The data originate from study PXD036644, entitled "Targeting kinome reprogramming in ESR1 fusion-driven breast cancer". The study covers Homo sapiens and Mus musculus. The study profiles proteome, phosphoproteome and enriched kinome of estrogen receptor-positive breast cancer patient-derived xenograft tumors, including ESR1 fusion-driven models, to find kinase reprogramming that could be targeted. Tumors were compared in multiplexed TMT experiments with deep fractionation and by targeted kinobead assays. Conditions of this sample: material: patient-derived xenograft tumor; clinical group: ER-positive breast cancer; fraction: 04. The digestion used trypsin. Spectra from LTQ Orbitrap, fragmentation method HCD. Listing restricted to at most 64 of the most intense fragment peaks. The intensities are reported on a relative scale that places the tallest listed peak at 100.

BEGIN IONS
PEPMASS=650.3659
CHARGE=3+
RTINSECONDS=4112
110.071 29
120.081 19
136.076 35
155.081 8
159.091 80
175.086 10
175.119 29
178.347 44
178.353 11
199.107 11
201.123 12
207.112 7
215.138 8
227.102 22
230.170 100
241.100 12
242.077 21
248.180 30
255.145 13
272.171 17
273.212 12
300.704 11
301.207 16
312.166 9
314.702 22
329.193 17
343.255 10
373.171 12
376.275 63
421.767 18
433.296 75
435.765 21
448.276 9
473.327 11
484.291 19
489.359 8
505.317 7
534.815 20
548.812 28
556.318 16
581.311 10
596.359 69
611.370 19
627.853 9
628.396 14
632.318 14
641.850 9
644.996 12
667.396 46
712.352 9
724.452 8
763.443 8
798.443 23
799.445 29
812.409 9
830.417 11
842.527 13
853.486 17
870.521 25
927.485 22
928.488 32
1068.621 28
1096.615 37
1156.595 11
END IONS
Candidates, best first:
#1 [TMT6plex]-RLEIEPEWAYGK[TMT6plex] (very strong, 99%)
PTMs: a TMT 6/10/11-plex tag on the N-terminus and a TMT 6/10/11-plex tag on K12; Formula: C85[13C]8H143N19[15N]2O24; Theoretical neutral mass: 1948.0824 Da; Precursor error: -3.3 ppm; Share of listed intensity explained: 53%; Backbone bonds with an ion: 8 of 11; Observed mass: 1948.076 Da
Assigned peaks:
230.170  tag ion
159.091  immonium W
433.296  y2
596.359  y3
376.275  y1
667.396  y4
1096.615  b7
136.076  immonium Y
548.812  b7 2+
1068.621  a7
870.521  b5
227.102  int EP
314.702  b3 2+
435.765  b5 2+
484.291  b6 2+
611.370  b3-NH3
628.396  b3
842.527  a5
199.107  int EP-CO
641.850  b8 2+
724.452  b4-NH3